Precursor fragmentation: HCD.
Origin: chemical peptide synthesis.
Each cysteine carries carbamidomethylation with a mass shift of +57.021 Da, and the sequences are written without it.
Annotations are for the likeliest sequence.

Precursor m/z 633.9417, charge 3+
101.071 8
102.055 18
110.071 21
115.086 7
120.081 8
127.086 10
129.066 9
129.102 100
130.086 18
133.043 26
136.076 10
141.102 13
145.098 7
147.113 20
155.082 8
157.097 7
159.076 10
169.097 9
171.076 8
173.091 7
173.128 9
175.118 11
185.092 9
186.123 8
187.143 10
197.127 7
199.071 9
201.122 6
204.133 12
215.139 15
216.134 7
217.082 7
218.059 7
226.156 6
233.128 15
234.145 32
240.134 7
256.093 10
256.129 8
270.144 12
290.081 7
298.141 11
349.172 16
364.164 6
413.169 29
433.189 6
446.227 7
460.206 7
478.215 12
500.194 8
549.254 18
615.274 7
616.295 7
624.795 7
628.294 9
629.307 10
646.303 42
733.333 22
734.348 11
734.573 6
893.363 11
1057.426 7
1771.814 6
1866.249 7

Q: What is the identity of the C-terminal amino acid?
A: That is lysine (K).

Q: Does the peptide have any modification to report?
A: None.

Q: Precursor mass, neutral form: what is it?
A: By the relation M = (m/z − 1.00728) × 3, M is 1898.803 Da.

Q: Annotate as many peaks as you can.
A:
m/z 147.11: y1+
m/z 234.15: y2+
m/z 349.17: y3+
m/z 478.22: y4+
m/z 549.25: y5+
m/z 646.30: y6+
m/z 733.33: y7+
m/z 893.36: y8+
m/z 218.06: b2+
m/z 433.19: b4+
m/z 734.35: b7+
m/z 129.10: y1-H2O+
m/z 130.09: y1-NH3+
m/z 216.13: y2-H2O+
m/z 460.21: y4-H2O+
m/z 628.29: y6-H2O+
m/z 256.13: internal SPA
m/z 298.14: internal PAE
m/z 413.17: internal PAED
m/z 102.06: imm E
m/z 133.04: imm C(cam)

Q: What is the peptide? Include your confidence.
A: GCKSSITGSECSPAEDSK, probability 99%

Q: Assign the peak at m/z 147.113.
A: Peak m/z 147.113 -> y1+: the last residue (K), charge 1+.